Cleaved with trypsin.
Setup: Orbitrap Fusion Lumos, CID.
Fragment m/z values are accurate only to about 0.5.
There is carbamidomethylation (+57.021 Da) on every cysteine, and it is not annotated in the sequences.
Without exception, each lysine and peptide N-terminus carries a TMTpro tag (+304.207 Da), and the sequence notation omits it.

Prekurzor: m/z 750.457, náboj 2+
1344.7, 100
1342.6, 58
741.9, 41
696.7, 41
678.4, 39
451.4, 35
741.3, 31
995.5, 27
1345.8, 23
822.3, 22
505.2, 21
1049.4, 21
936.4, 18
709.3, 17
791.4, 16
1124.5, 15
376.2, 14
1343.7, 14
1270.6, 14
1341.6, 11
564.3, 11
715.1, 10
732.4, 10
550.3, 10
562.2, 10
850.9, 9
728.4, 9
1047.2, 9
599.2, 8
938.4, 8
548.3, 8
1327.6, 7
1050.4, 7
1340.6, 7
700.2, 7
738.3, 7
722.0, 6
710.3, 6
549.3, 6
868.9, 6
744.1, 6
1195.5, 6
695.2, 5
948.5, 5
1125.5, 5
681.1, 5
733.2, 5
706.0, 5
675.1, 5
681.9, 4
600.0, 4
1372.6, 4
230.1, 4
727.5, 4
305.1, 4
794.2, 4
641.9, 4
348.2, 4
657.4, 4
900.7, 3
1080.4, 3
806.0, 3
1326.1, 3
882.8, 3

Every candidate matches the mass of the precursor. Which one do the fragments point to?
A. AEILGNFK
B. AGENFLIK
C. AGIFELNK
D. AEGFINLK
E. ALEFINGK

Candidate D. In terms of matched b and y ions, the counts are 7 for A, 8 for B, 6 for C, 14 for D and 5 for E.

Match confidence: high
Matched peaks: 451.4 (y1); 564.3 (y2); 678.4 (y3); 791.4 (y4); 938.4 (y5); 995.5 (y6); 1124.5 (y7); 376.2 (b1); 505.2 (b2); 562.2 (b3); 709.3 (b4); 822.3 (b5); 936.4 (b6); 1049.4 (b7); 348.2 (a1); 741.3 (precursor-18^2); 710.3 (b4 isotope); 1050.4 (b7 isotope); 1125.5 (y7 isotope)